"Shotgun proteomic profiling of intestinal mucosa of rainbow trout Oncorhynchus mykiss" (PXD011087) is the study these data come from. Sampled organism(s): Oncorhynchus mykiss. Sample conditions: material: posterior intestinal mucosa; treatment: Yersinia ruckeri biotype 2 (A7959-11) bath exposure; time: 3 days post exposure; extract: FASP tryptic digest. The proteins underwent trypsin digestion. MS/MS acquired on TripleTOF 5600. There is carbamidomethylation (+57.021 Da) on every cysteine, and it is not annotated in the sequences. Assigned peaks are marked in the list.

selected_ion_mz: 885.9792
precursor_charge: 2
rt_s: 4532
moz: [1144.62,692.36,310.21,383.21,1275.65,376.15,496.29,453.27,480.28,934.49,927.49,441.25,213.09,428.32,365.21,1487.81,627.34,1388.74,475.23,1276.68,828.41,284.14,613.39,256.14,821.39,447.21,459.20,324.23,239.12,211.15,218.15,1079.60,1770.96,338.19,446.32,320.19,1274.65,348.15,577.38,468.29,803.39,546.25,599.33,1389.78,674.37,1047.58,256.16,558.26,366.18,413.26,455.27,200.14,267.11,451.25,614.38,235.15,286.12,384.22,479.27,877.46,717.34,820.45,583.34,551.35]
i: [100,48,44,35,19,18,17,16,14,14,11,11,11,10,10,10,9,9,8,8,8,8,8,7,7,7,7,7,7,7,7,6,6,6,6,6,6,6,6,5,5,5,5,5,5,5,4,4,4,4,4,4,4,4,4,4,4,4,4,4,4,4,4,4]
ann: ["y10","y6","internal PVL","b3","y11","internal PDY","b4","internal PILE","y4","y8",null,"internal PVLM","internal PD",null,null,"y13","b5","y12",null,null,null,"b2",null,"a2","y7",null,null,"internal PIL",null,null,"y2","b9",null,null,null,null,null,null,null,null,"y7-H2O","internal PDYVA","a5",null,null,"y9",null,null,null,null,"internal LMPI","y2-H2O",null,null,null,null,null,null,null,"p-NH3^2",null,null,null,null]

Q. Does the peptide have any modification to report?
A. No.

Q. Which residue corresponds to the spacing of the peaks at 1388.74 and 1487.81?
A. Observed difference: 99.07. Matching residue: valine (V). Residue mass: 99.07.

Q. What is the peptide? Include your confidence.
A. WPVLMPILEPDYVAK
Certainty: 99%

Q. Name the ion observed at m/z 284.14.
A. The peak at m/z 284.14 is b2: the first 2 residues (WP), charge 1+.